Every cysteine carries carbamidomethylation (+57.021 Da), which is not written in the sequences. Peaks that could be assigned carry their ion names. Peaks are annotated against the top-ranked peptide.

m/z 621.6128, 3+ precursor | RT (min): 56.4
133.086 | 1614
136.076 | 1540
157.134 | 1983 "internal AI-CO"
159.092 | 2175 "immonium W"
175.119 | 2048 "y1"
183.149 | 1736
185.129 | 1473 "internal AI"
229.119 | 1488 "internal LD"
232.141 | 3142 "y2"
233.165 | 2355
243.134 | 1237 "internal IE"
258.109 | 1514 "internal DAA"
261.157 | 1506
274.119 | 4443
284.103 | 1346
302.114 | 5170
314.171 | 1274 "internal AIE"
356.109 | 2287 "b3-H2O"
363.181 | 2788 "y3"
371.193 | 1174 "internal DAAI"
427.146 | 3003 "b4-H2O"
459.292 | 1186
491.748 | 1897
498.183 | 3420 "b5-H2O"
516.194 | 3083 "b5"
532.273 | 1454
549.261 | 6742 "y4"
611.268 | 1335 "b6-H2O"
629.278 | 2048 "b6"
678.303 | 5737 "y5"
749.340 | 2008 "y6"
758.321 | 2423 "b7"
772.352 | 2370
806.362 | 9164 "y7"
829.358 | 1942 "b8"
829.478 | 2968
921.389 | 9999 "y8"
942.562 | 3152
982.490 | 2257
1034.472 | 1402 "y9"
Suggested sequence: EEDAAIEALDGAEWMGR (very strong)
Mods: none; Elemental formula: C78H119N21O30S; Error: +0.7 ppm; Matched intensity: 68%; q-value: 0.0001; Precursor neutral mass: 1861.817 Da

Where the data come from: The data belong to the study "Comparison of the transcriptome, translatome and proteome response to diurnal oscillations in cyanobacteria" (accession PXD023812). Species sampled: Synechocystis sp. PCC 6803 substr. GT-I. Recorded for this sample: strain: PCC 6803 substrain GT-I; material: cells; medium: BG-11; setting: turbidostat photobioreactor, artificial day-night light regime, 7% CO2. The enzyme used for digestion was trypsin. Fragmentation: HCD; instrument: Q Exactive HF.